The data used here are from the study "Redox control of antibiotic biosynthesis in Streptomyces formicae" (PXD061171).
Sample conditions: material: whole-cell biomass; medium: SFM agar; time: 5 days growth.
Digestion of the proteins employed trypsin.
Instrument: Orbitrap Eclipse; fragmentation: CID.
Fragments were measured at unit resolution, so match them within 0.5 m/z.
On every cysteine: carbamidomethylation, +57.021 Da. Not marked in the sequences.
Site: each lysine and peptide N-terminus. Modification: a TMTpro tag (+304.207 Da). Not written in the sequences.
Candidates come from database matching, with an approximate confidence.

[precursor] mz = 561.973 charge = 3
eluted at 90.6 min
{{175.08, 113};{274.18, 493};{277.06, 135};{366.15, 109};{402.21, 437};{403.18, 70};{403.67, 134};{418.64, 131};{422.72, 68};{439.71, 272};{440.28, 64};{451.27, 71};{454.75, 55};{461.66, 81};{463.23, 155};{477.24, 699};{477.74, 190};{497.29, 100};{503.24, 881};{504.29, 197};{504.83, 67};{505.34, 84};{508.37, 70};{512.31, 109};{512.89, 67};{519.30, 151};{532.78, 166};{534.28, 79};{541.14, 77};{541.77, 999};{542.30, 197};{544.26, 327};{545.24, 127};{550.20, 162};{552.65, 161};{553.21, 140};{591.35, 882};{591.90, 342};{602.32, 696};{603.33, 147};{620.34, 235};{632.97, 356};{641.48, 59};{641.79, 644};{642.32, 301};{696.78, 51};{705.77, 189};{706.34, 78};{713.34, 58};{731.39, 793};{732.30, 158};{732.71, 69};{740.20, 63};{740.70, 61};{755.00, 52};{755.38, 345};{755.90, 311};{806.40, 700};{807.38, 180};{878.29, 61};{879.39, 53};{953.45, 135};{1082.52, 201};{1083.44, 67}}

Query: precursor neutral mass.
Multiplying (m/z − 1.00728) by 3 gives a neutral mass of 1682.897 Da.

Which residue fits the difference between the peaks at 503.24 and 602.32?
Subtraction gives 99.08, which matches the residue mass of valine (V) (99.07).

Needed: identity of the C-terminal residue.
Arginine [R].

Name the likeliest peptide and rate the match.
SLDWFEVTQVR
Assignment confidence: 0.99
Runners-up: -

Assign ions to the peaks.
175.08 y1, 274.18 y2, 366.15 y6 2+, 402.21 y3, 403.18 y3 isotope, 403.67 b4 2+, 439.71 y7 2+, 477.74 b5 2+, 503.24 y4, 504.29 y4 isotope, 532.78 y8 2+ or b6-H2O 2+, 541.77 b6 2+, 591.35 b7 2+, 602.32 y5, 603.33 y5 isotope, 620.34 b3, 632.97 b8-H2O 2+, 641.79 b8 2+, 696.78 b9-H2O 2+, 705.77 b9 2+, 713.34 y6-H2O, 731.39 y6, 732.30 y6 isotope, 755.38 b10 2+, 806.40 b4, 807.38 b4 isotope, 953.45 b5, 1082.52 b6, 1083.44 b6 isotope

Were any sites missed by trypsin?
There are none.

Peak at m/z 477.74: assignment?
The ion b5 2+ accounts for m/z 477.74: the first 5 residues (SLDWF), charge 2+.